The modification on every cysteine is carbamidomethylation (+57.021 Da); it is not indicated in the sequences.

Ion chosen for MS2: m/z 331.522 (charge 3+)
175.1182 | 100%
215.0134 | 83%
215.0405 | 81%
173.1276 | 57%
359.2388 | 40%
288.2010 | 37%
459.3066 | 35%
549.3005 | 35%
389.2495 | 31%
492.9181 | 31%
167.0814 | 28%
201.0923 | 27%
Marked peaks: 175.1182: y1 | 288.2010: y2 | 359.2388: y3
Putative IDs:
* GKLDGYALR 90%
Theoretical neutral mass: 991.5451 Da; Matched intensity: 30%; Organism: Mycobacterium tuberculosis; Order taken from the database: G1-Y6

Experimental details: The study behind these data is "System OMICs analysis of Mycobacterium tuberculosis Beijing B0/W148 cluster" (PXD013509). Origin (species): Mycobacterium tuberculosis. The sample: material: cells; medium: Middlebrook 7H9 with OADC; extract: whole-cell lysate, in-gel trypsin digest. Peptides were generated by digestion with trypsin. Tandem mass spectra were obtained on Q Exactive.